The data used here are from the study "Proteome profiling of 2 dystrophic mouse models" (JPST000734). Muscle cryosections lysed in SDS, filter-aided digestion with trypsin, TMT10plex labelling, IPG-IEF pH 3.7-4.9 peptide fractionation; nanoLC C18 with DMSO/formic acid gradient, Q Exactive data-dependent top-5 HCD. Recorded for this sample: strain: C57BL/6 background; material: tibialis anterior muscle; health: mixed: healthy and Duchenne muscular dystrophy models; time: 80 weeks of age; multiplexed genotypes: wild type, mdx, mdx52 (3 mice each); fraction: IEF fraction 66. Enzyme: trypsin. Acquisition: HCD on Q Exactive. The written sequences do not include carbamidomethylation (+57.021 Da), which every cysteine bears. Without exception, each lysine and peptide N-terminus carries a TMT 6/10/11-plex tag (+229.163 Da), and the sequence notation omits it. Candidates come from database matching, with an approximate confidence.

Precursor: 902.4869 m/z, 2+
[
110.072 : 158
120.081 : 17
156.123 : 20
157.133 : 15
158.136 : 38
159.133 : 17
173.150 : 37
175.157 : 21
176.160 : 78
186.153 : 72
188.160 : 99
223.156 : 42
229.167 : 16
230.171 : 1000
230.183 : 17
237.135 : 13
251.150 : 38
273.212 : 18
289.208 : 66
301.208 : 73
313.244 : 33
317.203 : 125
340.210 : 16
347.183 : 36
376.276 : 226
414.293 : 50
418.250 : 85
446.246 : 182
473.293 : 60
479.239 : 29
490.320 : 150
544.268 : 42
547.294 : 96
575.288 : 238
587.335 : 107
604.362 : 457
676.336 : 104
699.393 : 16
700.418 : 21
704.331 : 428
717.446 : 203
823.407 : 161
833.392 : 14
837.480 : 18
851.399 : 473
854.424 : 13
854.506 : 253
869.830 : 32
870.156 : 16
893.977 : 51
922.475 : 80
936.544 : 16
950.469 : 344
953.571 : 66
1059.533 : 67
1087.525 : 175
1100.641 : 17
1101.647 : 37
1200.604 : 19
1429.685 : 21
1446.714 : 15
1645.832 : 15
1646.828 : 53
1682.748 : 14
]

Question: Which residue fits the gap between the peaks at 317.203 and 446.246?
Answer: Gap of 129.043 observed, consistent with residue mass 129.043 for glutamate (E).

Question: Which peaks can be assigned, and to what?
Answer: [(110.072, "imm(H)"), (120.081, "imm(F)"), (223.156, "int HI-CO"), (230.171, "intact tag"), (237.135, "int VH"), (251.150, "int HI"), (289.208, "a1+"), (317.203, "b1+"), (376.276, "y1+"), (418.250, "a2+"), (446.246, "b2+"), (473.293, "y2-NH3+"), (479.239, "int HINN"), (490.320, "y2+"), (544.268, "b7++"), (547.294, "a3+"), (575.288, "b3+"), (587.335, "y3-NH3+"), (604.362, "y3+"), (676.336, "a4+"), (700.418, "y4-NH3+"), (704.331, "b4+"), (717.446, "y4+"), (823.407, "a5+"), (833.392, "b5-H2O+"), (837.480, "y5-NH3+"), (851.399, "b5+"), (854.506, "y5+"), (893.977, "parent-NH3++"), (922.475, "a6+"), (936.544, "y6-NH3+"), (950.469, "b6+"), (953.571, "y6+"), (1059.533, "a7+"), (1087.525, "b7+"), (1100.641, "y7+"), (1200.604, "b8+")]

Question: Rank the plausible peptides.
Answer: SEEEFVHINNK
Estimated confidence: firm

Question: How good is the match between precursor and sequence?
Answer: The m/z calculates to 902.4857, so the error is +1.3 ppm.

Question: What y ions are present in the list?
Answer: y1, y2, y3, y4, y5, y6 and y7.

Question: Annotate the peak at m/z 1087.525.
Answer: m/z 1087.525 = b7+; the first 7 residues (SEEEFVH), charge 1+.